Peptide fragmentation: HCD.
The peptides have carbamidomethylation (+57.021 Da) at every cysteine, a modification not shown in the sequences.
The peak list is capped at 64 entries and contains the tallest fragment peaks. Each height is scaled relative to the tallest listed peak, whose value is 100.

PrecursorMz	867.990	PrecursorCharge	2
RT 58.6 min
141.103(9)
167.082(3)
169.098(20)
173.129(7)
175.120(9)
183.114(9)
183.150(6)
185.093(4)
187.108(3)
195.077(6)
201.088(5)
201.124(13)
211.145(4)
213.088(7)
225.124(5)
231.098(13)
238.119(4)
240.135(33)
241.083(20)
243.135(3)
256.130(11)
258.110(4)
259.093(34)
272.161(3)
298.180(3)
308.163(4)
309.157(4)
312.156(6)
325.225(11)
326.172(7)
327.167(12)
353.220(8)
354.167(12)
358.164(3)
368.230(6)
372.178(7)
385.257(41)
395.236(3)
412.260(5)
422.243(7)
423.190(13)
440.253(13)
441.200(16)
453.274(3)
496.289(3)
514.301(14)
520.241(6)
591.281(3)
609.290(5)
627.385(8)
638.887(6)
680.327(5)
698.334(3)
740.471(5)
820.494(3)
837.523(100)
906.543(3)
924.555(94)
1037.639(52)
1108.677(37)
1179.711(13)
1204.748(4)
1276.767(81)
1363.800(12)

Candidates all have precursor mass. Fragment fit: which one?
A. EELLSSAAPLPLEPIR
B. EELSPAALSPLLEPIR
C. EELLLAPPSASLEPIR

B
Count the b and y ions that match: 8 for A, 16 for B and 7 for C.

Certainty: secure
Peak identities: y1+ at 175.120, y3+ at 385.257, y4+ at 514.301, y5+ at 627.385, y6+ at 740.471, y7+ at 837.523, y8+ at 924.555, y9+ at 1037.639, y10+ at 1108.677, y11+ at 1179.711, y12+ at 1276.767, y12++ at 638.887, y13+ at 1363.800, b2+ at 259.093, b3+ at 372.178, b7+ at 698.334, y3-NH3+ at 368.230, y4-H2O+ at 496.289, y7-NH3+ at 820.494, y8-H2O+ at 906.543, b2-H2O+ at 241.083, b3-H2O+ at 354.167, b4-H2O+ at 441.200, b6-H2O+ at 609.290, b7-H2O+ at 680.327, a2+ at 231.098, int(PA-CO) at 141.103, int(SP-H2O) at 167.082, int(PA) at 169.098, int(LS-CO) at 173.129, int(LS-H2O) at 183.114, int(PL-CO) at 183.150, int(SP) at 185.093, int(LS) at 201.124, int(PL) at 211.145, int(EL-H2O) at 225.124, int(SPA-H2O) at 238.119, int(PAA) at 240.135, int(EL) at 243.135, int(SPA) at 256.130, int(ALS) at 272.161, int(LSP) at 298.180, int(SPAA) at 327.167, int(PAAL) at 353.220, int(PAALS) at 440.253, int(PLLE) at 453.274